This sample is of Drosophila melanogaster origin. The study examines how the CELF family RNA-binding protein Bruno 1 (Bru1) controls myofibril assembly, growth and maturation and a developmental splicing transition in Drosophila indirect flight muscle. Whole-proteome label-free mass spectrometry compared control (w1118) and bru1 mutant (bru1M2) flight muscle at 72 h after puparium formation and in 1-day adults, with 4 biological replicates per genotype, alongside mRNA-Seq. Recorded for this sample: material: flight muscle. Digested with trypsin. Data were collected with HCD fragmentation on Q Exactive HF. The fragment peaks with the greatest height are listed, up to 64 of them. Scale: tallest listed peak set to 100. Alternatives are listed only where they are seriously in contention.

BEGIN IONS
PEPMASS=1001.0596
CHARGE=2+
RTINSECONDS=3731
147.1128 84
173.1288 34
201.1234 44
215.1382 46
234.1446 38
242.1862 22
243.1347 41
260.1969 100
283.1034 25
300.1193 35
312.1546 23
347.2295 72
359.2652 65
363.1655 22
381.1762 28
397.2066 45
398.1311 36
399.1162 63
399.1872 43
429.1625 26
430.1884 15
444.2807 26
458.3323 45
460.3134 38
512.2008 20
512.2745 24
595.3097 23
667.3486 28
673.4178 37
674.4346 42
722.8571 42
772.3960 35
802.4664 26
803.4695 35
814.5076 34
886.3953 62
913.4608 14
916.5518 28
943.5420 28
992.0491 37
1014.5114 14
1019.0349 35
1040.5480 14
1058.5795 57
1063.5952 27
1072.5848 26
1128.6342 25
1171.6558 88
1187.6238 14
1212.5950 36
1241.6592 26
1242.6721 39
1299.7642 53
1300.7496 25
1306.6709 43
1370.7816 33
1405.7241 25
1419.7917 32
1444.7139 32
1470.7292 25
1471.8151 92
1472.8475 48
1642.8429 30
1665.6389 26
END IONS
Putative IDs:
1) ELSSITAKLEDEQVVVLK (prob. 99%)
Mods: none | Molecular formula: C88H153N21O31 | Calculated mass: 2000.1041 Da | Bond coverage: 13 of 17 | Observed mass: 2000.105 Da | Stretches of unproven order: E1-L2, S3-I5, E12-Q13
Annotated peaks: 260.1969 [y2], 1471.8151 [y13], 1171.6558 [y10], 147.1128 [y1], 359.2652 [y3], 1058.5795 [y9], 1299.7642 [y11], 215.1382 [a2], 458.3323 [y4], 201.1234 [internal-LS], 399.1872 [b4-H2O], 722.8571 [b13++], 243.1347 [b2], 992.0491 [parent-H2O++], 772.3960 [b14++], 173.1288 [internal-LS-CO], 814.5076 [y7], 1370.7816 [y12], 1444.7139 [b13], 1642.8429 [b15], 943.5420 [b9], 1072.5848 [b10], 512.2745 [b5-H2O], 312.1546 [b3-H2O], 242.1862 [y2-H2O], 1040.5480 [y9-H2O], 1187.6238 [b11]